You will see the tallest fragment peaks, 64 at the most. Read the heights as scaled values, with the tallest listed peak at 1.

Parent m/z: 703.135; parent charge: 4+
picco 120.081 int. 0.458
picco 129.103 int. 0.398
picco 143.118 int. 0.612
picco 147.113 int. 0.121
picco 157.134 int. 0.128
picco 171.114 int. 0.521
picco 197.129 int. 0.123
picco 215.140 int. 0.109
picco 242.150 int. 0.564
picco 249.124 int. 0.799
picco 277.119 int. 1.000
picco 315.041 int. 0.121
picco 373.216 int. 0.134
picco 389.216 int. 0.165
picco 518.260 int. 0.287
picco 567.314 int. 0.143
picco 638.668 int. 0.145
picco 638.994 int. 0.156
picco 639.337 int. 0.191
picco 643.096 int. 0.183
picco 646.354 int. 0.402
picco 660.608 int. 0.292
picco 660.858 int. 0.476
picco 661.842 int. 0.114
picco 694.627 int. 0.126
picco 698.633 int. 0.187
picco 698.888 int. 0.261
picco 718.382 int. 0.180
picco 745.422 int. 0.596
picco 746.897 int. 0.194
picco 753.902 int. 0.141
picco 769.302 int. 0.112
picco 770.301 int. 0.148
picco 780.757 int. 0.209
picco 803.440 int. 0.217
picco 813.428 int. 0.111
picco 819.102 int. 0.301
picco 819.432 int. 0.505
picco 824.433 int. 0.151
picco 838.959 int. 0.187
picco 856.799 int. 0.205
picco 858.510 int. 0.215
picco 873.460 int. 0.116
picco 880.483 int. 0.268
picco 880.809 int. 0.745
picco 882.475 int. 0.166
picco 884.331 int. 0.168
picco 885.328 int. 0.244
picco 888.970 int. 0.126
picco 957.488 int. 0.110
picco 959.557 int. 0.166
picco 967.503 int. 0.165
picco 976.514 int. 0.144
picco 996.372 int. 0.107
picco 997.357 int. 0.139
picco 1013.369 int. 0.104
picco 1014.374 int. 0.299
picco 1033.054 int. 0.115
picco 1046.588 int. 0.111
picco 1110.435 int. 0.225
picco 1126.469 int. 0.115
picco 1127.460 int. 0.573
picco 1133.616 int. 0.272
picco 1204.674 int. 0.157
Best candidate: GLALDGKLKHEDTNLASSTIVKEGANK
P(correct): 0.99
Formula: C120H205N35O42; Calculated monoisotopic mass: 2808.4981 Da; Explained intensity: 59%; Order taken from the database: G1-L2, G6-K9, D12-N14, G24-N26
Fragment assignments:
* 129.103 = y1-H2O
* 143.118 = a2
* 147.113 = y1
* 171.114 = b2
* 197.129 = TI-H2O internal
* 215.140 = TI internal
* 242.150 = b3
* 373.216 = y7 2+
* 389.216 = y4
* 518.260 = y5
* 567.314 = y11 2+
* 638.668 = y18 3+
* 646.354 = y6
* 660.608 = y25 4+
* 660.858 = y25 4+ isotope
* 698.633 = p-H2O 4+
* 698.888 = p-NH3 4+
* 745.422 = y7
* 746.897 = b14 2+
* 780.757 = y22 3+
* 803.440 = b15 2+
* 819.102 = y23 3+
* 819.432 = y23 3+ isotope
* 824.433 = y16 2+
* 838.959 = b16 2+
* 856.799 = y24 3+
* 858.510 = y8
* 873.460 = b17-H2O 2+
* 880.483 = y25 3+
* 882.475 = b17 2+
* 888.970 = y17 2+
* 957.488 = y18 2+
* 959.557 = y9
* 967.503 = b19-H2O 2+
* 976.514 = b19 2+
* 1033.054 = b20 2+
* 1046.588 = y10
* 1133.616 = y11
* 1204.674 = y12

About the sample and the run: The sample was obtained from Homo sapiens. Cleaved with trypsin. Ions fragmented via HCD.